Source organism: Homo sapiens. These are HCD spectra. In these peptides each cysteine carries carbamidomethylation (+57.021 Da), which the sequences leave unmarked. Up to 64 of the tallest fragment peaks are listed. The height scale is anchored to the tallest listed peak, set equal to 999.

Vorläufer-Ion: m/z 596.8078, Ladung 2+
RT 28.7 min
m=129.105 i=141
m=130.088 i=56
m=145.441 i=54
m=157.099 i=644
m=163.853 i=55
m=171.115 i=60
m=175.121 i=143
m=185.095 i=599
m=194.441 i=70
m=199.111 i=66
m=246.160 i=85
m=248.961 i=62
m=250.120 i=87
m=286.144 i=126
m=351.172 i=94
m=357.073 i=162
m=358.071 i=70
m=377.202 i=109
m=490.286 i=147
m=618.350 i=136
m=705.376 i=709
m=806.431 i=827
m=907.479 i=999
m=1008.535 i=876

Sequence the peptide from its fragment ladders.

Precursor m/z 596.8078, charge 2+, neutral mass 1191.601 Da.

y-ion ladder, read starting at the C-terminus, from H2O plus a proton (19.018):
y1 175.121: +156.103 = R
y2 246.160: +71.039 = A
y3 377.202: +131.042 = M
y4 490.286: +113.084 = L/I
y5 618.350: +128.064 = Q
y6 705.376: +87.026 = S
y7 806.431: +101.055 = T
y8 907.479: +101.048 = T
y9 1008.535: +101.056 = T
How far from the last y ion to MH+? 184.07 = a gap, perhaps P + S

b fragments, read from the N-terminus, starting with one proton (1.007):
b2 185.095: +184.088 = a gap, perhaps P + S
b3 286.144: +101.049 = T

Together the steps give (184.088 Da)TTTSQLMAR, with each open stretch written as its mass. L is written for L/I.

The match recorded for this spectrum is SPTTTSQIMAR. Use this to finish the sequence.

SP weighs 184.085, for the gap of 184.088.
Whole peptide: calculated 1191.592 Da, measured 1191.601.

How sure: 0.99
Fragment assignments: {"y1": 175.121, "y2": 246.160, "y3": 377.202, "y4": 490.286, "y5": 618.350, "y6": 705.376, "y7": 806.431, "y8": 907.479, "y9": 1008.535, "b2": 185.095, "b3": 286.144, "a2": 157.099, "internal PT-CO": 171.115, "internal PT": 199.111}